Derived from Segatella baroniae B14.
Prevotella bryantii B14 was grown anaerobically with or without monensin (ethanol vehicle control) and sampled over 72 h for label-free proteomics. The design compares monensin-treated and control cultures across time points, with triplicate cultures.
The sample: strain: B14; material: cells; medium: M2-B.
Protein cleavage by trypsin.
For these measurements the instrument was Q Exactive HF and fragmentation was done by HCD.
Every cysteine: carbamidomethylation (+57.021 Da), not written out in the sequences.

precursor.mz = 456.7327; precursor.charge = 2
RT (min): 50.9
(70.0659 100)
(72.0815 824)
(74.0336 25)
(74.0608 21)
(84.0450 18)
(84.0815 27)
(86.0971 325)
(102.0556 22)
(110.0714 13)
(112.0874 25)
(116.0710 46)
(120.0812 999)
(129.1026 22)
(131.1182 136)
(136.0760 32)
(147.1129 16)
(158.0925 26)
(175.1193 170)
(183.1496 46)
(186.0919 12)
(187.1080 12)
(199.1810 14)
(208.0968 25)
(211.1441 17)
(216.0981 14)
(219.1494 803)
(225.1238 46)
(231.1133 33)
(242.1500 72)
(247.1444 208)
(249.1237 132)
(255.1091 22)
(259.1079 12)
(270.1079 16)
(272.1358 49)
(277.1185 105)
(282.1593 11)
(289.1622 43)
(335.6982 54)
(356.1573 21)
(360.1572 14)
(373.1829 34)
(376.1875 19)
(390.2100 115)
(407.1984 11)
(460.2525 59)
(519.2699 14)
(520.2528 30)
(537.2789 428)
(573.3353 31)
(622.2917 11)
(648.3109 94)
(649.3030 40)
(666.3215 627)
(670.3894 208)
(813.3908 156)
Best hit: VFEFTNR
Match probability: 0.99
Formula: C42H61N11O12
Theoretical neutral mass: 911.4501 Da
Error: +0.8 ppm
Share of listed intensity explained: 77%
Backbone bonds with an ion: 6 of 6
Protein: Keto-hydroxyglutarate-aldolase/keto-deoxy-phosphogluconate aldolase (PBR_1315, D8DWQ9)
Residues: 44-50
Species: Segatella baroniae
Fragment matches:
* 175.1193 = y1 +R
* 289.1622 = y2 +N
* 390.2100 = y3 +T
* 537.2789 = y4 +F
* 666.3215 = y5 +E
* 813.3908 = y6 +F
* 407.1984 = y6^2
* 247.1444 = b2 +VF
* 376.1875 = b3 +E
* 158.0925 = y1-NH3
* 272.1358 = y2-NH3
* 373.1829 = y3-NH3
* 519.2699 = y4-H2O
* 520.2528 = y4-NH3
* 648.3109 = y5-H2O
* 219.1494 = a2
* 216.0981 = int(TN)
* 231.1133 = int(FT-H2O)
* 249.1237 = int(FT)
* 259.1079 = int(FE-H2O)
* 277.1185 = int(FE)
* 72.0815 = imm(V)
* 74.0608 = imm(T)
* 84.0450 = imm(E-H2O)
* 102.0556 = imm(E)
* 112.0874 = imm(R-NH3)
* 120.0812 = imm(F)